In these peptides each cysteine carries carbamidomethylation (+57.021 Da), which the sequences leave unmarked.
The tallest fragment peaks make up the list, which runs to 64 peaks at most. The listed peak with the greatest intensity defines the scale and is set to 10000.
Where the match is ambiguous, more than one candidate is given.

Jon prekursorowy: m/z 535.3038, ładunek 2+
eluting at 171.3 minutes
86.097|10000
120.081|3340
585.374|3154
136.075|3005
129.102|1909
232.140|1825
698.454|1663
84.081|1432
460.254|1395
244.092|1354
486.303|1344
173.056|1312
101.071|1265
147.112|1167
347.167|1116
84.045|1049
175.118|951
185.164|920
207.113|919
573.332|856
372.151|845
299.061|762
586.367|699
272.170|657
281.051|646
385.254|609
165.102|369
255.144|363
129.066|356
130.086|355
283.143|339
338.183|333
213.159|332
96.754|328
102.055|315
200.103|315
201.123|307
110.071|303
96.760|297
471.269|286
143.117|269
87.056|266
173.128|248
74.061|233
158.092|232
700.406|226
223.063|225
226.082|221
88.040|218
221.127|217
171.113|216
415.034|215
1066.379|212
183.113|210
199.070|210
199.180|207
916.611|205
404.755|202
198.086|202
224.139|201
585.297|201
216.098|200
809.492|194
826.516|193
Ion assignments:
ion	m/z
y1+ +R	175.12
y2+ +P	272.17
y3+ +L	385.25
y4+ +T	486.30
y5+ +V	585.37
y6+ +I	698.45
y7+ +Q	826.52
b2+ +DG	173.06
b3+ +A	244.09
b4+ +Q	372.15
y1-NH3+	158.09
y2-NH3+	255.14
y7-NH3+	809.49
y7-H2O++	404.76
b3-H2O+	226.08
a1+	88.04
a3+	216.10
internal GA	129.07
internal VT-CO	173.13
internal VT-H2O	183.11
internal IV-CO	185.16
internal AQ	200.10
internal VT	201.12
internal IV	213.16
Imm-T	74.06
Imm-Q-NH3	84.05
Imm-L/I	86.10
Imm-Q	101.07
ID: DGAQIVTLPR (confident, 99%)
Modifications: none; Calculated monoisotopic mass: 1068.5928 Da; Precursor error: +0.3 ppm; Matched intensity: 54%; Backbone bonds with an ion: 8 of 9; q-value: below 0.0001; Precursor neutral mass: 1068.593 Da; Residues the ladder does not order: D1-G2

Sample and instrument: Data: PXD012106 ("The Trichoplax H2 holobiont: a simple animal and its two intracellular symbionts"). The sample material stems from Trichoplax sp. H2. The sample: material: whole animals. Digestion: trypsin. Mass spectrometer Q Exactive, fragmentation HCD.